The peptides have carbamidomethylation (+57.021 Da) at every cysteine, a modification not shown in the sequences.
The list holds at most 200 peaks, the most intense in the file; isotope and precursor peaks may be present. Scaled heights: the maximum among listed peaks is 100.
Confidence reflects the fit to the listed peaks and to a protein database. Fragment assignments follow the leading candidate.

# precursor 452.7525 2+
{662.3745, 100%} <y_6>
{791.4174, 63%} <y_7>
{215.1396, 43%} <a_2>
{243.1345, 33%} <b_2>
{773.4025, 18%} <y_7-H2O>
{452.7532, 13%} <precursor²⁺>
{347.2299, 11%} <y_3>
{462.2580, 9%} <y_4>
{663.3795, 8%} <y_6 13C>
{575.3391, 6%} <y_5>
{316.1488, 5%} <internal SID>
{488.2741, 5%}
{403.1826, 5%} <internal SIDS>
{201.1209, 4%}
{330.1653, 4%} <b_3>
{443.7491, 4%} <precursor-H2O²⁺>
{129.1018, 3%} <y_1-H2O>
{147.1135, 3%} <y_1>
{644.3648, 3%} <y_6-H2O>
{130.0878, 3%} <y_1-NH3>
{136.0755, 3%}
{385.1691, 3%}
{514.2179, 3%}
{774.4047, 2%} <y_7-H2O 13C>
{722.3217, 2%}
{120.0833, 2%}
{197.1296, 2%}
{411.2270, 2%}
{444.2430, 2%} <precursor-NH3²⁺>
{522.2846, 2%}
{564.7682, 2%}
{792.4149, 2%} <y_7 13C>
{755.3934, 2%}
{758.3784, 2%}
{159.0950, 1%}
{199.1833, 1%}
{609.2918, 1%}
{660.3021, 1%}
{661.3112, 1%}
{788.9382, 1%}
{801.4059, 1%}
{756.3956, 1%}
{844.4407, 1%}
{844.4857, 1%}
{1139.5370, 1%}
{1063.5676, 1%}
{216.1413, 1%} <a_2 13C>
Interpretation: IESIDSLK, probability 99%
Molecular formula: C39H69N9O15
Monoisotopic mass: 903.4913 Da
Precursor error: -1.0 ppm
Share of listed intensity explained: 88%
Bonds covered: 6 of 7
Source protein: Pyruvate kinase (LOC101488733, A0A1S2XXC1)
Measured neutral mass: 903.490 Da

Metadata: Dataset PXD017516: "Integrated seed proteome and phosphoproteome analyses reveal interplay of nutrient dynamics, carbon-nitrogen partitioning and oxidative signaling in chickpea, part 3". Species of origin: Cicer arietinum. enzyme=trypsin. Mass spectrometer used: TripleTOF 6600.